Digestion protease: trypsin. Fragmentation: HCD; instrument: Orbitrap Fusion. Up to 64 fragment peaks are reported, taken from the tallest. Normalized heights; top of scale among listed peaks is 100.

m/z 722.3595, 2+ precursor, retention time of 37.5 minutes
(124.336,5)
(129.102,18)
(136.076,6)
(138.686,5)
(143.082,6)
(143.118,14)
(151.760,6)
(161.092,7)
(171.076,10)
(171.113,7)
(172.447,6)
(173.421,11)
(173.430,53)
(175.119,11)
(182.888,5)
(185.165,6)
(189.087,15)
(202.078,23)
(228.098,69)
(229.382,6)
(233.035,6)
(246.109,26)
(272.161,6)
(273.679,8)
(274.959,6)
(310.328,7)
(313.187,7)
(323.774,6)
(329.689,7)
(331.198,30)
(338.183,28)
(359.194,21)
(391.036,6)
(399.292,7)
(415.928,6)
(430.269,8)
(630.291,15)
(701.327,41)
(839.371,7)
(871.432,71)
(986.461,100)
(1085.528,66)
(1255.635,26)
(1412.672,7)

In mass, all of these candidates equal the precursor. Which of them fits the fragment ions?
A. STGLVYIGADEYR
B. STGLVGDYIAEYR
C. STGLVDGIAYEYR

STGLVDGIAYEYR, candidate C. The number of matched b and y ions is 8 for A, 8 for B and 11 for C.

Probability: 99%
Fragment matches:
| m/z | ion |
|---|---|
| 136.076 | imm(Y) |
| 143.118 | internal GL-CO |
| 161.092 | a2 |
| 171.076 | b2-H2O |
| 171.113 | internal GL |
| 175.119 | y1 |
| 189.087 | b2 |
| 228.098 | b3-H2O |
| 246.109 | b3 |
| 272.161 | internal TGL |
| 331.198 | a4 |
| 338.183 | y2 |
| 359.194 | b4 |
| 630.291 | y4 |
| 701.327 | y5 |
| 871.432 | y7 |
| 986.461 | y8 |
| 1085.528 | y9 |
| 1255.635 | y11 |